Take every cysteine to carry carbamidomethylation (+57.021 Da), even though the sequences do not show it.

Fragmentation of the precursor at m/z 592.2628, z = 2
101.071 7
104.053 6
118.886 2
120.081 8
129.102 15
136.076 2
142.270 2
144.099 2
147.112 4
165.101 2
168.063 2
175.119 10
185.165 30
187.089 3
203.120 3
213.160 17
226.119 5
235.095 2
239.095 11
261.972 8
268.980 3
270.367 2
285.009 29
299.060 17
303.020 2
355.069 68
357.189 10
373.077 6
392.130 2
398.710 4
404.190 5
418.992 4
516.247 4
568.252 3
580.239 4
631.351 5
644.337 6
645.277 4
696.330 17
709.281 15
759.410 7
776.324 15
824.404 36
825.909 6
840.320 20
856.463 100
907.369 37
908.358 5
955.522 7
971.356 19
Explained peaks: 175.119 -> y1, 580.239 -> y4, 709.281 -> y5, 840.320 -> y6, 971.356 -> y7, 213.160 -> b2, 776.324 -> y6-CH4SO, 907.369 -> y7-CH4SO, 185.165 -> a2, 392.130 -> int MME, 104.053 -> imm M
Proposed sequence: LVMMEEEM[Oxidation]R
Certainty: 0.99
Modifications: oxidation on M8; Elemental formula: C47H82N12O17S3; Calculated monoisotopic mass: 1182.5083 Da; Precursor mass error: +2.3 ppm; Matched intensity: 29%; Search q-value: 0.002; From protein: GH13165p (Rsph4a, Q9W1D3); Neutral mass: 1182.511 Da; Order not shown by the fragments: L1-V2, E6-M8

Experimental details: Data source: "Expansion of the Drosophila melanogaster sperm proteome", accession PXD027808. Taxon: Drosophila melanogaster. Sperm in LDS buffer with reducing agent, 1D SDS-PAGE, in-gel trypsin digestion; nano C18 EASY-spray column, 120 min acetonitrile gradient; Q Exactive, data-dependent Top 20 MS/MS. Recorded for this sample: strain: w1118; material: sperm from seminal vesicles; time: 7 days old; medium: cornmeal medium. The protease here was trypsin. Acquired on Q Exactive.